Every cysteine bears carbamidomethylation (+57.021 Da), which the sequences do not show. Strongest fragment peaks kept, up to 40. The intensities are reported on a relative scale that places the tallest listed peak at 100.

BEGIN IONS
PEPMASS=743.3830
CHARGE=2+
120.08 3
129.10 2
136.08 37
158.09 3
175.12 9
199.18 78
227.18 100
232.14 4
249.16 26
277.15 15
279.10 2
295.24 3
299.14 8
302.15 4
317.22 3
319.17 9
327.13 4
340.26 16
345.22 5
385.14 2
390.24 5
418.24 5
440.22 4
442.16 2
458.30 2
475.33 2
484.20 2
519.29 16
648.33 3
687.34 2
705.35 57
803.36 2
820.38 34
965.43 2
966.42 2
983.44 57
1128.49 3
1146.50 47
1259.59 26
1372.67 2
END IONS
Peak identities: y1 175.12 | y2 232.14 | y3 319.17 | y4 418.24 | y5 519.29 | y6 648.33 | y7 705.35 | y8 820.38 | y9 983.44 | y10 1146.50 | y11 1259.59 | y12 1372.67 | b2 227.18 | b3 340.26 | y1-NH3 158.09 | y3-NH3 302.15 | y7-H2O 687.34 | y8-NH3 803.36 | y9-H2O 965.43 | y9-NH3 966.42 | y10-H2O 1128.49 | a2 199.18 | internal LY-CO 249.16 | internal LY 277.15 | internal YD 279.10 | internal YY-CO 299.14 | internal YY 327.13 | internal LLY 390.24 | internal LYY 440.22 | internal YYD 442.16 | imm(Y) 136.08
Peptide candidates:
- LLLYYDGETVSGR | almost certain, 99%
Theoretical neutral mass: 1484.7511 Da; Mass error: +0.2 ppm; Matched intensity: 96%; Cleavages seen: 12 of 12; Order not shown by the fragments: none

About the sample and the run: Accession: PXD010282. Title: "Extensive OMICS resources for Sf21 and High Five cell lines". Organisms in this study: Spodoptera frugiperda and Trichoplusia ni. enzyme=trypsin. Fragments with a clear isotope pattern were recalculated as singly charged ions.